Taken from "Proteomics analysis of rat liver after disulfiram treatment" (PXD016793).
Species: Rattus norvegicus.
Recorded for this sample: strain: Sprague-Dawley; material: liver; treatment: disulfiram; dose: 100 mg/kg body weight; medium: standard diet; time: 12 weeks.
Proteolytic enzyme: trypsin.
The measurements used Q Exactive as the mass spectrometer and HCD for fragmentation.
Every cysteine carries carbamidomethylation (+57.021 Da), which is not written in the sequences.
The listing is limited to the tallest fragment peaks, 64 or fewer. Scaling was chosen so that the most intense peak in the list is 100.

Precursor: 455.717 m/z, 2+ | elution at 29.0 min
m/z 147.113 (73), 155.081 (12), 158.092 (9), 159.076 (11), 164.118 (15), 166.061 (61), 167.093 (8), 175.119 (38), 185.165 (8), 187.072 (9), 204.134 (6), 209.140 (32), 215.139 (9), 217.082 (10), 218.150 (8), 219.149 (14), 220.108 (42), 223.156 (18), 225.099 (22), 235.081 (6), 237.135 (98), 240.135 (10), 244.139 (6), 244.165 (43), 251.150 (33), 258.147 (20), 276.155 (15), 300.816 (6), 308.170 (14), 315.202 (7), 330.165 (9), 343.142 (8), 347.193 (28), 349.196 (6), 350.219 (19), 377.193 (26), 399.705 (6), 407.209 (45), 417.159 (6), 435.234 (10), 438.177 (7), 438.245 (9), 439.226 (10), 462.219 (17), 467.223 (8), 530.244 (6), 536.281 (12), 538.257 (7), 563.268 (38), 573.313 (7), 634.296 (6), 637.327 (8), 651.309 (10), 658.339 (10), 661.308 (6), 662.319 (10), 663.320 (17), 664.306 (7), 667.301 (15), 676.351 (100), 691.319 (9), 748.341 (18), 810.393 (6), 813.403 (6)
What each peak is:
  158.092 y1-NH3
  159.076 b2
  175.119 y1
  435.234 y3
  536.281 y4
  651.309 y5
Possible peptides:
  GTTDTPYR [0.90]
PTMs: none
Chemical formula: C38H59N11O15
Theoretical neutral mass: 909.4192 Da
Bond coverage: 5 of 7
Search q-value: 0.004
From protein: Protein transport protein Sec16B (Sec16b, Q75N33)
Residues: 726-733
Taxon: Rattus norvegicus
Precursor neutral mass: 909.419 Da
Order not shown by the fragments: G1-T2, P6-Y7